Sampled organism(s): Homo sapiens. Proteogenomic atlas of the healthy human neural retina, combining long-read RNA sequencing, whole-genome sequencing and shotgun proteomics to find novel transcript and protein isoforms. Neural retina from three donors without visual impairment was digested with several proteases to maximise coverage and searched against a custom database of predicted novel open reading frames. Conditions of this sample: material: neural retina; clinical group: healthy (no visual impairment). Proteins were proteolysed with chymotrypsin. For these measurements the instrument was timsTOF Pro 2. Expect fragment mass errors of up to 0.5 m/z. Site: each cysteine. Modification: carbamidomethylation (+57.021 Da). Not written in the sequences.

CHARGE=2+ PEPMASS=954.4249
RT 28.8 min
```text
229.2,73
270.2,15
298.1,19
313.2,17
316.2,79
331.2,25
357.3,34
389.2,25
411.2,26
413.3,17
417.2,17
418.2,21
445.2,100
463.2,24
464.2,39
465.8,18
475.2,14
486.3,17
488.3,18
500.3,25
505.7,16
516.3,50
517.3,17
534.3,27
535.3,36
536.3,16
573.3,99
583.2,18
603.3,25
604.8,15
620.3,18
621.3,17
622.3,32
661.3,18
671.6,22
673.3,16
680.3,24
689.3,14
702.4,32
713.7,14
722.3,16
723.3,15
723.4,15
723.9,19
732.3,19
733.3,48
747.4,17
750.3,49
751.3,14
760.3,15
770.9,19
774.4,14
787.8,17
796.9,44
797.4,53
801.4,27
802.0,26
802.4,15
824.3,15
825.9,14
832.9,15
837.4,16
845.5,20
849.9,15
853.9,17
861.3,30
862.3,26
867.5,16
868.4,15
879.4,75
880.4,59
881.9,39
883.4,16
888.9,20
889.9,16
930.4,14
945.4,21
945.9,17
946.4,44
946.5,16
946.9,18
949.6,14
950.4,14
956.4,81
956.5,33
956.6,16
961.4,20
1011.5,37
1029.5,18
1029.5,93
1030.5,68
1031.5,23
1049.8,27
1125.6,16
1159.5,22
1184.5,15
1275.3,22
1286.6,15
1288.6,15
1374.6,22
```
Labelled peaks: b3-H2O 445.2, y5 573.3, y9 1029.5, b2 316.2, b7 879.4, y2 229.2, y9 M+1 1030.5, b4-H2O 516.3, b6 750.3, y14²⁺ 796.9, y3 357.3, y6 702.4, b7-H2O 861.3, b4 534.3, b5-H2O 603.3, b3 463.2, y12 1374.6, precursor-H2O²⁺ 945.4, b2-H2O 298.1, b6-H2O 732.3, b4-H2O M+1 517.3, y4 486.3, b5 621.3, a6 722.3, b6 M+1 751.3
Proposed sequence: EWFASEEPTEESEKPL
Match confidence: confident
Precursor error: -6.3 ppm; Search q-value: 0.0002; Species: Homo sapiens; Precursor neutral mass: 1906.835 Da; Order not fixed by the main ion series: E1-W2, P8-E10, P15-L16